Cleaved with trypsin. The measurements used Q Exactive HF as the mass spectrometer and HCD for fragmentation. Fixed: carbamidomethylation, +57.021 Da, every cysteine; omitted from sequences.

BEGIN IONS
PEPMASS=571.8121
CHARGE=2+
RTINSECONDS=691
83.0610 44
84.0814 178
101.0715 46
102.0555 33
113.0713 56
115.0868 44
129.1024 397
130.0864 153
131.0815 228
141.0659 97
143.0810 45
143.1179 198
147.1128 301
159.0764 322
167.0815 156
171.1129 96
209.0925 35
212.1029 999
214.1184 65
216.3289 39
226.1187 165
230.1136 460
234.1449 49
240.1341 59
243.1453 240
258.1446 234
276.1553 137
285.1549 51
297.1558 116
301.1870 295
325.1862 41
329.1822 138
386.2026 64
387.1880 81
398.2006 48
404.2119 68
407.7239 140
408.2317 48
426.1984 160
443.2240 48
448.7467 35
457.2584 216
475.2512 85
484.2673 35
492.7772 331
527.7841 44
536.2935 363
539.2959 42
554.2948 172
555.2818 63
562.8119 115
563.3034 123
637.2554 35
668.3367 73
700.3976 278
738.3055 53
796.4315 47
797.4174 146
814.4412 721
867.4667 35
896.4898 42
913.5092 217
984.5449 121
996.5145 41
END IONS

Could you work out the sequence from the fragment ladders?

Given a precursor m/z of 571.8121 and a charge of 2+, the neutral mass equals 1141.610 Da.

In the y series, reading runs from the C-terminus and begins at water plus a proton (19.018):
y1 147.1128: +128.0950 = K
y2 276.1553: +129.0425 = E
y3 404.2119: +128.0566 = Q
y4 475.2512: +71.0393 = A
y6 700.3976: +225.1464 = perhaps K + P (order unknown)
y7 814.4412: +114.0436 = N
y8 913.5092: +99.0680 = V
y9 984.5449: +71.0357 = A
Gap from the last y ion to MH+: 158.07 = perhaps A + S, or G + T (order unknown)

Reading from the N-terminal end, the b series starts at a proton (1.007):
b2 159.0764: +158.0691 = perhaps A + S, or G + T (order unknown)
b3 230.1136: +71.0372 = A
b4 329.1822: +99.0686 = V
b5 443.2240: +114.0418 = N
b ion 867.4667: +424.2427 = a stretch of undetermined residues
b ion 996.5145: +129.0478 = E
Last b ion to MH+ minus water: 128.09 = K

These steps get as far as <158.0691>AVN<225.1464>AQEK, leaving the gaps open.

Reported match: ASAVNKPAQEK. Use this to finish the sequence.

- AS: calculated 158.069, observed 158.0691
- KP: calculated 225.148, observed 225.1464
The whole peptide comes to 1141.609 Da, against 1141.610 measured.

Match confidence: 99%
Identified fragments: {"84.08": "K-NH3 immonium", "101.07": "Q immonium", "102.06": "E immonium", "129.10": "y(1)-H2O", "130.09": "y(1)-NH3", "131.08": "a(2)", "141.07": "b(2)-H2O", "143.12": "internal-AV-CO", "147.11": "y(1)", "159.08": "b(2)", "171.11": "internal-AV", "212.10": "b(3)-H2O", "214.12": "internal-VN", "230.11": "b(3)", "243.15": "internal-NK", "258.14": "y(2)-H2O", "276.16": "y(2)", "285.15": "internal-AVN", "297.16": "internal-PAQ", "301.19": "a(4)", "329.18": "b(4)", "386.20": "y(3)-H2O", "387.19": "y(3)-NH3", "404.21": "y(3)", "407.72": "y(7)^2", "426.20": "b(5)-NH3", "443.22": "b(5)", "448.75": "y(8)-NH3^2", "457.26": "y(8)^2", "475.25": "y(4)", "484.27": "y(9)-NH3^2", "492.78": "y(9)^2", "527.78": "y(10)-NH3^2", "536.29": "y(10)^2", "554.29": "b(6)-NH3", "555.28": "y(5)-NH3", "562.81": "p-H2O^2", "563.30": "p-NH3^2", "700.40": "y(6)", "796.43": "y(7)-H2O", "797.42": "y(7)-NH3", "814.44": "y(7)", "867.47": "b(9)", "896.49": "y(8)-NH3", "913.51": "y(8)", "984.54": "y(9)", "996.51": "b(10)"}